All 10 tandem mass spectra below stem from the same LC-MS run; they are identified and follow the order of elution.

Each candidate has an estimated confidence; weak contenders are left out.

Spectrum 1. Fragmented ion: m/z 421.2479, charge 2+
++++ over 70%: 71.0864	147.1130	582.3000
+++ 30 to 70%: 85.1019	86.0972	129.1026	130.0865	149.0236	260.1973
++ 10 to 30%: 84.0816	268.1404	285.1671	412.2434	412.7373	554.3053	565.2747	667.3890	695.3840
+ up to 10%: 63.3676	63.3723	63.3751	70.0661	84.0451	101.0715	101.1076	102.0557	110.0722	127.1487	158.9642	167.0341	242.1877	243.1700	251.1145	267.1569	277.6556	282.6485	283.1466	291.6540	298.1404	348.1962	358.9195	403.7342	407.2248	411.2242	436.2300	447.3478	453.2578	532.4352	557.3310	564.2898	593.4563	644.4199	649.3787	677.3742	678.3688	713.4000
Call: QRPAEIK (fairly high)
Fragment assignments:
* 70.0661 = imm P
* 84.0451 = imm E-18
* 84.0816 = imm K-17
* 86.0972 = imm L/I
* 101.0715 = a1
* 101.1076 = imm K
* 102.0557 = imm E
* 129.1026 = y1-18
* 130.0865 = y1-17
* 147.1130 = y1
* 242.1877 = y2-18
* 243.1700 = y2-17
* 260.1973 = y2
* 267.1569 = b2-18
* 268.1404 = b2-17
* 282.6485 = b5-18^2+
* 285.1671 = b2
* 291.6540 = b5^2+
* 298.1404 = int(PAE)
* 348.1962 = b6^2+
* 411.2242 = int(PAEI)
* 412.2434 = p-18^2+
* 412.7373 = p-17^2+
* 436.2300 = b4-17
* 453.2578 = b4
* 554.3053 = a5
* 557.3310 = y5
* 564.2898 = b5-18
* 565.2747 = b5-17
* 582.3000 = b5
* 667.3890 = a6
* 677.3742 = b6-18
* 695.3840 = b6

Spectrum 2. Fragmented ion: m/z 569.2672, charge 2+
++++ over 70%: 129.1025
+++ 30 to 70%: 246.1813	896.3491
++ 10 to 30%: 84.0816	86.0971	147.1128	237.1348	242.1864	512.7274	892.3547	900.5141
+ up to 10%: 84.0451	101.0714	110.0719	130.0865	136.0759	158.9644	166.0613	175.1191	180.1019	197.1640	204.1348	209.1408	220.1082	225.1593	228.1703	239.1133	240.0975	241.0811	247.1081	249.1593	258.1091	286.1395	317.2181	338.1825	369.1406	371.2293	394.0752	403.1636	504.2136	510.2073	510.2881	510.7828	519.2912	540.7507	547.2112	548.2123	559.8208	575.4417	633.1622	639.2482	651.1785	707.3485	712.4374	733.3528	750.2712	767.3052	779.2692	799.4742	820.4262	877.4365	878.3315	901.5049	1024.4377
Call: LKEQEC[+45.9877]DVK (fairly high)
Fragment assignments:
* 84.0451 = imm E-18
* 84.0816 = imm K-17
* 86.0971 = imm L/I
* 101.0714 = imm Q
* 129.1025 = y1-18
* 130.0865 = y1-17
* 147.1128 = y1
* 225.1593 = b2-17
* 228.1703 = y2-18
* 242.1864 = b2
* 246.1813 = y2
* 371.2293 = b3
* 394.0752 = int(EC[+45.9877]D)
* 504.2136 = y8-17^2+
* 510.2073 = y4
* 512.7274 = y8^2+
* 639.2482 = y5
* 767.3052 = y6
* 878.3315 = y7-18
* 892.3547 = b7
* 896.3491 = y7
* 1024.4377 = y8

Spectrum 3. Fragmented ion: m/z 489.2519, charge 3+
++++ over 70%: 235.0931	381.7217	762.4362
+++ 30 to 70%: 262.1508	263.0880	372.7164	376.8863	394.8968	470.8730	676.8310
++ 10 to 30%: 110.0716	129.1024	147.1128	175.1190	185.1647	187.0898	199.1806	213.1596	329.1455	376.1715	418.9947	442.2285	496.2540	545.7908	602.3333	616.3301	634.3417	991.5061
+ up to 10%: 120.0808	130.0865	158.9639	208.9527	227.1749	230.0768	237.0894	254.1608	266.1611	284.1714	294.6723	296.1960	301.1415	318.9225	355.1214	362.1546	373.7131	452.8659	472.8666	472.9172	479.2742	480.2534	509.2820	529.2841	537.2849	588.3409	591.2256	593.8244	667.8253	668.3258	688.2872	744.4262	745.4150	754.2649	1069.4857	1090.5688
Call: IC[+45.9877]LVNDPRPQHK (fairly high)
Fragment assignments:
* 110.0716 = imm H
* 129.1024 = y1-18
* 130.0865 = y1-17
* 147.1128 = y1
* 185.1647 = int(LV-28)
* 213.1596 = int(LV)
* 230.0768 = int(ND)
* 235.0931 = a2
* 254.1608 = int(PR)
* 263.0880 = b2
* 266.1611 = y2-18
* 284.1714 = y2
* 329.1455 = int(VND)
* 362.1546 = int(C[+45.9877]LV)
* 376.1715 = b3
* 381.7217 = y6^2+
* 442.2285 = int(LVND)
* 479.2742 = int(PRPQ)
* 496.2540 = y8^2+
* 509.2820 = y4
* 545.7908 = y9^2+
* 593.8244 = y10-17^2+
* 602.3333 = y10^2+
* 616.3301 = int(PRPQH)
* 667.8253 = y11-18^2+
* 676.8310 = y11^2+
* 745.4150 = y6-17
* 762.4362 = y6
* 991.5061 = y8
* 1090.5688 = y9

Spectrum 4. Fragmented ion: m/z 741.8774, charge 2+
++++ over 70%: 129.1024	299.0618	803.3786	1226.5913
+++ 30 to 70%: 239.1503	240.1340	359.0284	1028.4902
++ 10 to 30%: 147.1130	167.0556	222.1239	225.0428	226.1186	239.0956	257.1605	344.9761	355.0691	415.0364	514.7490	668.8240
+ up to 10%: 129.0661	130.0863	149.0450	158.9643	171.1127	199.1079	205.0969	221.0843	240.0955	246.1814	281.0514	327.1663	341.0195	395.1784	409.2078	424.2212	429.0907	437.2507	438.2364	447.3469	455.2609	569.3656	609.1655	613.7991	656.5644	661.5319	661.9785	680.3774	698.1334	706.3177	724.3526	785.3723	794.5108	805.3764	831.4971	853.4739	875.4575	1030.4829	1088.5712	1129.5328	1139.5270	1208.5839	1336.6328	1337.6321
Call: KQPTPQPPVDC[+45.9877]VK (fairly high)
Fragment assignments:
* 129.1024 = y1-18
* 130.0863 = y1-17
* 147.1130 = y1
* 171.1127 = int(PT-28)
* 199.1079 = int(PT)
* 226.1186 = int(QP)
* 239.1503 = b2-18
* 240.1340 = b2-17
* 246.1814 = y2
* 257.1605 = b2
* 327.1663 = int(QPT)
* 395.1784 = y3
* 409.2078 = int(PPVD)
* 424.2212 = int(QPTP)
* 437.2507 = b4-18
* 438.2364 = b4-17
* 455.2609 = b4
* 514.7490 = y9^2+
* 613.7991 = y11^2+
* 668.8240 = b12^2+
* 680.3774 = b6
* 785.3723 = y7-18
* 803.3786 = y7
* 1028.4902 = y9
* 1088.5712 = b10
* 1129.5328 = y10
* 1208.5839 = y11-18
* 1226.5913 = y11
* 1336.6328 = b12
* 1337.6321 = y12-17

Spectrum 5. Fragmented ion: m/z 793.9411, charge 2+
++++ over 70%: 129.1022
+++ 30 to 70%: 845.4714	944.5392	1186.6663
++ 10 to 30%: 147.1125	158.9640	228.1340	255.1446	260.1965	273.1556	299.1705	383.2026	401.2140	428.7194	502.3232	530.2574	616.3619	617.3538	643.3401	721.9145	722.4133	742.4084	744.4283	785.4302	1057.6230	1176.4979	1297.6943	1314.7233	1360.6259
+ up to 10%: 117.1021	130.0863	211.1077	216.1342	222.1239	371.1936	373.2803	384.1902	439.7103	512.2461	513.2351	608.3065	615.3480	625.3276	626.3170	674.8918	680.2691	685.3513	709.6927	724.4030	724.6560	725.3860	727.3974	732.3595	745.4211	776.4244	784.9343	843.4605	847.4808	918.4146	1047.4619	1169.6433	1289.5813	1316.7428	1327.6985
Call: KENKELTLENQIK (fairly high)
Fragment assignments:
* 129.1022 = y1-18
* 130.0863 = y1-17
* 147.1125 = y1
* 260.1965 = y2
* 724.4030 = b6-18
* 725.3860 = b6-17
* 727.3974 = y6-17
* 742.4084 = b6
* 744.4283 = y6
* 784.9343 = p-18^2+
* 785.4302 = p-17^2+
* 843.4605 = b7
* 845.4714 = y7

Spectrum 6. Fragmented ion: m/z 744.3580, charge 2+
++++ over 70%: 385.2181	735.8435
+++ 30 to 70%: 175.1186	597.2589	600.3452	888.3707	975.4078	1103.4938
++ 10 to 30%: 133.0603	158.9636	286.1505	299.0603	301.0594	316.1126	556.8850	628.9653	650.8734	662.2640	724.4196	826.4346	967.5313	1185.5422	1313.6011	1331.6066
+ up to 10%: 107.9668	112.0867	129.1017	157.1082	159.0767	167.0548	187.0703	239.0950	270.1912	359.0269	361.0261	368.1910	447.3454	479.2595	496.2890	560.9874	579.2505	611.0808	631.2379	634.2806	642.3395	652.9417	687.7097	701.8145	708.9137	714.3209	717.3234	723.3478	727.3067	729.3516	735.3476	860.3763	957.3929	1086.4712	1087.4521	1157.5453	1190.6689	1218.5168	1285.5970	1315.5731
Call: RLDQC[+45.9877]PESPLQR (fairly high)
Fragment assignments:
* 112.0867 = imm R-17
* 157.1082 = y1-18
* 175.1186 = y1
* 270.1912 = b2
* 286.1505 = y2-17
* 368.1910 = b3-17
* 385.2181 = b3
* 496.2890 = y4-17
* 600.3452 = y5
* 634.2806 = a5
* 662.2640 = b5
* 735.3476 = p-18^2+
* 735.8435 = p-17^2+
* 826.4346 = y7
* 860.3763 = a7
* 888.3707 = b7
* 957.3929 = b8-18
* 975.4078 = b8
* 1086.4712 = y9-17
* 1103.4938 = y9
* 1157.5453 = a10
* 1185.5422 = b10
* 1218.5168 = y10
* 1285.5970 = a11
* 1313.6011 = b11
* 1331.6066 = y11

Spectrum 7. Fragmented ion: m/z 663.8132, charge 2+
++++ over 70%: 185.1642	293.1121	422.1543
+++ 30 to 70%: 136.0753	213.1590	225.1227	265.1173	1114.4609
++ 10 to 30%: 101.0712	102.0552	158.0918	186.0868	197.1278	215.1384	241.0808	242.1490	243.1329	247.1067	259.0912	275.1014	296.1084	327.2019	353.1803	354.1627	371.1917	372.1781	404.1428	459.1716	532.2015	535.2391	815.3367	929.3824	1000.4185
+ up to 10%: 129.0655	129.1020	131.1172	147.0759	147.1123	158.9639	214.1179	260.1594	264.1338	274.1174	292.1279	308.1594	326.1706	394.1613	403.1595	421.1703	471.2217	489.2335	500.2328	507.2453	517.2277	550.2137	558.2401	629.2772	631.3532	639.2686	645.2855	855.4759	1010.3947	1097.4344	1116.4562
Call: LVNANGEAVYC[+45.9877]K (fairly high)
Fragment assignments:
* 102.0552 = imm E
* 129.1020 = y1-18
* 136.0753 = imm Y
* 147.1123 = y1
* 185.1642 = a2
* 213.1590 = b2
* 296.1084 = y2
* 327.2019 = b3
* 459.1716 = y3
* 558.2401 = y4
* 629.2772 = y5
* 815.3367 = y7
* 929.3824 = y8
* 1000.4185 = y9
* 1097.4344 = y10-17
* 1114.4609 = y10

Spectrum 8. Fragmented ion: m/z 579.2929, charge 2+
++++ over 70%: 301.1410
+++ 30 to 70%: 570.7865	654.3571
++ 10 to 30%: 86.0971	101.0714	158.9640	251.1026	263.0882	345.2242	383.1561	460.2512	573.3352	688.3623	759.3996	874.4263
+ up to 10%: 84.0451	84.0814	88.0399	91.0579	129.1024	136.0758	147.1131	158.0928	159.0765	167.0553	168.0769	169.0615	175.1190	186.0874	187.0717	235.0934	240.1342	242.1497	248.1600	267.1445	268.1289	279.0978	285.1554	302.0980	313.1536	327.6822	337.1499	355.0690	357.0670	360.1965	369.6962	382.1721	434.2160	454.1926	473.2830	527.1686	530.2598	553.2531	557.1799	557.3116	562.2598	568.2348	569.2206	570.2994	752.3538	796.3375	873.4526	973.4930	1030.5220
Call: IC[+45.9877]LQPPPTSR (fairly high)
Fragment assignments:
* 84.0451 = imm Q-17
* 86.0971 = imm L/I
* 101.0714 = imm Q
* 158.0928 = y1-17
* 175.1190 = y1
* 235.0934 = a2
* 263.0882 = b2
* 327.6822 = y6^2+
* 460.2512 = y4
* 570.7865 = p-17^2+
* 654.3571 = y6

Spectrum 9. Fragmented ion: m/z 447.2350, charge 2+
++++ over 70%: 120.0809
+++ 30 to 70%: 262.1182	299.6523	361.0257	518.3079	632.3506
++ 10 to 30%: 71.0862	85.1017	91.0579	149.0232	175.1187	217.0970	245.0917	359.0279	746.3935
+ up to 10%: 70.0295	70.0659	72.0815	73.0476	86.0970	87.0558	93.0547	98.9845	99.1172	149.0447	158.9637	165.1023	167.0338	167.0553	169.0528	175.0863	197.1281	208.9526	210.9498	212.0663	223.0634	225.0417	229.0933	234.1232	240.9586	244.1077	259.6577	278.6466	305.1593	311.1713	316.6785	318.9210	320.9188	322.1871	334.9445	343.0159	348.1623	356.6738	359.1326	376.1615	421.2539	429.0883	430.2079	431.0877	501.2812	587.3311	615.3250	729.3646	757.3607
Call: FNNPVFR (high)
Fragment assignments:
* 70.0659 = imm P
* 72.0815 = imm V
* 87.0558 = imm N
* 120.0809 = imm F
* 175.1187 = y1
* 197.1281 = int(PV)
* 229.0933 = int(NN)
* 234.1232 = a2
* 244.1077 = b2-18
* 245.0917 = b2-17
* 259.6577 = y4^2+
* 262.1182 = b2
* 305.1593 = y2-17
* 311.1713 = int(NPV)
* 316.6785 = y5^2+
* 322.1871 = y2
* 348.1623 = a3
* 359.1326 = b3-17
* 376.1615 = b3
* 421.2539 = y3
* 501.2812 = y4-17
* 518.3079 = y4
* 615.3250 = y5-17
* 632.3506 = y5
* 729.3646 = y6-17
* 746.3935 = y6

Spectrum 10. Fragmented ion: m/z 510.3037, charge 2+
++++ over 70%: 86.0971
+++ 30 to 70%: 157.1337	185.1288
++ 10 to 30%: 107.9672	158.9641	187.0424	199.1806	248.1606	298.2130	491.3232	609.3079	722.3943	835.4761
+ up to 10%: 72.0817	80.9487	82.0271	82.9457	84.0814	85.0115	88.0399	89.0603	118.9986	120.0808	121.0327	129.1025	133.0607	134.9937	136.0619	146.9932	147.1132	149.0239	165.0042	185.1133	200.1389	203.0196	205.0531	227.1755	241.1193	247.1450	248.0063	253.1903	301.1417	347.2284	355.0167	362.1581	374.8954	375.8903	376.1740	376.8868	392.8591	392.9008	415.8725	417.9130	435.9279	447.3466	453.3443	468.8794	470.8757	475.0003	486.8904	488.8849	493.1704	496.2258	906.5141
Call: LALILC[+45.9877]VTK (fairly high)
Fragment assignments:
* 72.0817 = imm V
* 84.0814 = imm K-17
* 86.0971 = imm L/I
* 129.1025 = y1-18
* 147.1132 = y1
* 157.1337 = a2
* 185.1288 = b2
* 199.1806 = int(LI-28)
* 227.1755 = int(LI)
* 248.1606 = y2
* 298.2130 = b3
* 347.2284 = y3
* 362.1581 = int(LC[+45.9877]V)
* 376.1740 = int(ILC[+45.9877])
* 496.2258 = y4
* 609.3079 = y5
* 722.3943 = y6
* 835.4761 = y7
* 906.5141 = y8

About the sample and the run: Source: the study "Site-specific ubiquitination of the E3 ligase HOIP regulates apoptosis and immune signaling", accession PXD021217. The sample analysed here came from Homo sapiens. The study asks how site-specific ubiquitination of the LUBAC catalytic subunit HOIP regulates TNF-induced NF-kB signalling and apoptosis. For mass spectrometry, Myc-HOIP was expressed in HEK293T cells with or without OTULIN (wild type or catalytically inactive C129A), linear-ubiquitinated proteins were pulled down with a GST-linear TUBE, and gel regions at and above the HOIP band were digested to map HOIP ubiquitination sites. The digesting enzyme was trypsin. For these measurements the instrument was Q Exactive and fragmentation was done by HCD.